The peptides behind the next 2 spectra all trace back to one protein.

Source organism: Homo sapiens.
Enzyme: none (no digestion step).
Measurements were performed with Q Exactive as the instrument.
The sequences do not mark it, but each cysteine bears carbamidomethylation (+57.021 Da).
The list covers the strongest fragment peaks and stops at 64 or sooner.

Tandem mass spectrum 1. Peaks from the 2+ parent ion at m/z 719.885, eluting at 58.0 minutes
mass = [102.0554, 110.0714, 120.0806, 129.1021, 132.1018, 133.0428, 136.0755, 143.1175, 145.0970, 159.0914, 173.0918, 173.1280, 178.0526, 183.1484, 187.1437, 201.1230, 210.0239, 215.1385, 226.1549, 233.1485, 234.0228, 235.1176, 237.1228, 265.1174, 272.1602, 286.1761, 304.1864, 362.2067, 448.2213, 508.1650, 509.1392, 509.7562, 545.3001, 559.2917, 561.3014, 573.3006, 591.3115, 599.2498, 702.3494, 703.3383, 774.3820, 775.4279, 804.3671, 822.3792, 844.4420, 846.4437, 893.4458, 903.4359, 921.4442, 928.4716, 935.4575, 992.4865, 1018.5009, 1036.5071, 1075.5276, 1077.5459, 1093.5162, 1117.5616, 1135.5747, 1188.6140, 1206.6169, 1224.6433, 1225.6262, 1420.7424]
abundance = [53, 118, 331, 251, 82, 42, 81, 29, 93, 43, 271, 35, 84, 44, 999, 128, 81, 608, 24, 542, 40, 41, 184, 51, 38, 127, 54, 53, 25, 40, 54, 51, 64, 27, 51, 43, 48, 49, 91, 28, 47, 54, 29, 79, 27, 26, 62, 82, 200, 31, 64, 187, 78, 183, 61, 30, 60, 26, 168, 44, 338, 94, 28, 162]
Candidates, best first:
- TLFGDKLCTVATL [firm]
Fragment ions: 187.1437 a2; 215.1385 b2; 233.1485 y2; 1206.6169 b11; 120.0806 imm(F); 173.0918 int AT; 1036.5071 b9; 1135.5747 b10; 201.1230 int TV; 286.1761 y3-H2O; 1224.6433 y11; 145.0970 int AT-CO; 132.1018 y1; 1018.5009 b9-H2O; 935.4575 b8; 304.1864 y3; 775.4279 b7; 362.2067 b3; 509.7562 b9-H2O^2; 1188.6140 b11-H2O; 133.0428 imm(C(cam)); 272.1602 int TVA; 173.1280 int TV-CO; 1077.5459 y10; 559.2917 b10-H2O^2; 1117.5616 b10-H2O

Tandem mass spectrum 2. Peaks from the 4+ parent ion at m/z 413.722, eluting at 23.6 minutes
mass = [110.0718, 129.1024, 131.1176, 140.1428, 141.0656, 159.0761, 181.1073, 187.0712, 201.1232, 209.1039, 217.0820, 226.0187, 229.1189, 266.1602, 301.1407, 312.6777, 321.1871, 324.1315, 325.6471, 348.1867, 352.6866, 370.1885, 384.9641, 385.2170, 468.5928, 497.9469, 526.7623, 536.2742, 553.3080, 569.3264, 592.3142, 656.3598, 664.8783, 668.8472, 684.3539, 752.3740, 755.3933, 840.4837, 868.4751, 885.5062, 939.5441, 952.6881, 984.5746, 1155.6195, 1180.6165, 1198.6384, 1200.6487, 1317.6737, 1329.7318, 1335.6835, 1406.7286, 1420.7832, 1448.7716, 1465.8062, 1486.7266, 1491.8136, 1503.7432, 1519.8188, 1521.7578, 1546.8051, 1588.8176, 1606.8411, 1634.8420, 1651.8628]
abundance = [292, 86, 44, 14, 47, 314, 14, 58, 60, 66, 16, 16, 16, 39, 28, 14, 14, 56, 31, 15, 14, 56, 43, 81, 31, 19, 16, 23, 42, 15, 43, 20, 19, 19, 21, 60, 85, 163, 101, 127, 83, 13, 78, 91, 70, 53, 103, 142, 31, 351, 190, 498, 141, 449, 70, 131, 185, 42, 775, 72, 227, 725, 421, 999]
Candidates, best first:
- DAHKSEVAHRFKDL-[-0.9840] [firm]
Fragment ions: 1651.8628 parent; 1521.7578 b13; 1465.8062 y12; 159.0761 a2; 110.0718 imm(H); 1406.7286 b12; 1503.7432 b13-H2O; 1448.7716 y12-NH3; 885.5062 y7; 1200.6487 y10; 868.4751 y7-NH3; 984.5746 y8; 752.3740 b13-H2O^2; 187.0712 b2; 324.1315 b3; 131.1176 y1; 592.3142 y10-NH3^2; 384.9641 y13^4; 1519.8188 y13-NH3; 325.6471 b6-H2O^2; 656.3598 y11-NH3^2; 664.8783 y11^2

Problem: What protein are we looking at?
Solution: Albumin (ALB, P02768).

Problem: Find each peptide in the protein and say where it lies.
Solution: DAHKSEVAHRFKDL (25-38), TLFGDKLCTVATL (92-104).

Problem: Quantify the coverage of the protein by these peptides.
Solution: The peptides include 27 of the 609 residues of the protein (4%).